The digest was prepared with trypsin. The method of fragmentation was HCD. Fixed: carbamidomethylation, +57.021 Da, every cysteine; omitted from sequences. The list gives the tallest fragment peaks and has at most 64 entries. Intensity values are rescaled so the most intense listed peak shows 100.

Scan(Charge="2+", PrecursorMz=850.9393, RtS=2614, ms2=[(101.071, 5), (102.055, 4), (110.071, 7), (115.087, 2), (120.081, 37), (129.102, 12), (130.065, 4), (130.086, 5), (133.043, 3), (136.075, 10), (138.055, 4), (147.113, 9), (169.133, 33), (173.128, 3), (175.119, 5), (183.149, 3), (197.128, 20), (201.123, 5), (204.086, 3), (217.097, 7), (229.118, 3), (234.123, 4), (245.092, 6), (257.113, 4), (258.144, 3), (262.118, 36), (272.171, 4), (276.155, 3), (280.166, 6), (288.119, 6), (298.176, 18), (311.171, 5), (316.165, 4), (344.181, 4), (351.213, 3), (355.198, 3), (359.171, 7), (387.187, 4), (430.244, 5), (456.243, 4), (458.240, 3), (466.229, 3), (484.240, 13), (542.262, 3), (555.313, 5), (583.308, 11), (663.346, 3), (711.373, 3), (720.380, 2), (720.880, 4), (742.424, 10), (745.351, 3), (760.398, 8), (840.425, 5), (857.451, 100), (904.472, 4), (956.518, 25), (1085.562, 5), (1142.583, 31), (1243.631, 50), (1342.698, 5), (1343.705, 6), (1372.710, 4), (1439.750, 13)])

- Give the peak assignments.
  344.181 -> y3 | 663.346 -> y5 | 760.398 -> y6 | 857.451 -> y7 | 956.518 -> y8 | 1085.562 -> y9 | 1142.583 -> y10 | 1243.631 -> y11 | 1342.698 -> y12 | 1439.750 -> y13 | 720.380 -> y13²⁺ | 262.118 -> b2 | 359.171 -> b3 | 458.240 -> b4 | 745.351 -> b7 | 229.118 -> y2-H2O | 840.425 -> y7-NH3 | 711.373 -> y13-H2O²⁺ | 245.092 -> b2-NH3 | 542.262 -> b5-NH3 | 234.123 -> a2 | 430.244 -> a4 | 169.133 -> int PV-CO | 173.128 -> int VT-CO | 197.128 -> int PV | 201.123 -> int VT | 258.144 -> int VTG | 280.166 -> int PVT-H2O | 288.119 -> int TGE | 298.176 -> int PVT | 311.171 -> int NPV | 351.213 -> int PPR | 355.198 -> int PVTG | 387.187 -> int VTGE | 484.240 -> int PVTGE | 583.308 -> int PVTGEV | 102.055 -> immonium E | 120.081 -> immonium F | 136.075 -> immonium Y | 1343.705 -> y12 isotope

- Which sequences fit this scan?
  1) FNPVTGEVPPRYPLD	near certain, 99%

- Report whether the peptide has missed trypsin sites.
  1, C-terminal to R11.

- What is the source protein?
  Hemopexin (Hpx, Q91X72), residues 208 to 222 (not unique: other genes encoding it, 1).

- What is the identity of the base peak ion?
  The m/z 857.451 peak is y7, meaning the last 7 residues (PPRYPLD), charge 1+.